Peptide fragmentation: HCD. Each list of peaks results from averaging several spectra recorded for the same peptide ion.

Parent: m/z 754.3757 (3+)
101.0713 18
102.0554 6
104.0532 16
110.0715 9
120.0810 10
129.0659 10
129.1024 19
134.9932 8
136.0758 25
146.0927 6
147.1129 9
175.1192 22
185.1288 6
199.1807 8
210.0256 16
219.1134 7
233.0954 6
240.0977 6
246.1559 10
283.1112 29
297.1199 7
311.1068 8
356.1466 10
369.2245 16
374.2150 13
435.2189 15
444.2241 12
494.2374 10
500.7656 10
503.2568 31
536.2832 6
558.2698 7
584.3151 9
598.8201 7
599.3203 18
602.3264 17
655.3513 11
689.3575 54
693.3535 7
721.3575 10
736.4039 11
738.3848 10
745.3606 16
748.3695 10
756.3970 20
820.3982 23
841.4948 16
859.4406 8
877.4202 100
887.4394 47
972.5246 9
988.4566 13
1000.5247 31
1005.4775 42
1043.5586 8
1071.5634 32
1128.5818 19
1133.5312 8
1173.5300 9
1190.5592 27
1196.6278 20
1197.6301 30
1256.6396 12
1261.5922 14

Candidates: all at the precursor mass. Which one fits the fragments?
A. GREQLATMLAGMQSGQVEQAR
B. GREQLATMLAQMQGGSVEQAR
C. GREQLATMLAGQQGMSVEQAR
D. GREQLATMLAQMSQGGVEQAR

Answer C: GREQLATMLAGQQGMSVEQAR.

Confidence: near certain, 99%
Interpreted peaks:
m/z 175.1192: y1+ +R
m/z 246.1559: y2+ +A
m/z 374.2150: y3+ +Q
m/z 503.2568: y4+ +E
m/z 602.3264: y5+ +V
m/z 689.3575: y6+ +S
m/z 820.3982: y7+ +M
m/z 877.4202: y8+ +G
m/z 1005.4775: y9+ +Q
m/z 1133.5312: y10+ +Q
m/z 1190.5592: y11+ +G
m/z 1261.5922: y12+ +A
m/z 584.3151: b5+
m/z 655.3513: b6+ +A
m/z 756.3970: b7+ +T
m/z 887.4394: b8+ +M
m/z 444.2241: b8++
m/z 1000.5247: b9+ +L
m/z 500.7656: b9++
m/z 1071.5634: b10+ +A
m/z 536.2832: b10++
m/z 1128.5818: b11+ +G
m/z 1256.6396: b12+ +Q
m/z 721.3575: b14++ +QG
m/z 988.4566: y9-NH3+
m/z 494.2374: y9-H2O++
m/z 558.2698: y10-H2O++
m/z 1173.5300: y11-NH3+
m/z 738.3848: b7-H2O+
m/z 435.2189: b8-H2O++
m/z 859.4406: a8+
m/z 972.5246: a9+
m/z 1043.5586: a10+
m/z 748.3695: precursor-H2O+++
m/z 129.0659: int AG
m/z 185.1288: int LA
m/z 233.0954: int TM
m/z 101.0713: Imm-Q
m/z 102.0554: Imm-E
m/z 104.0532: Imm-M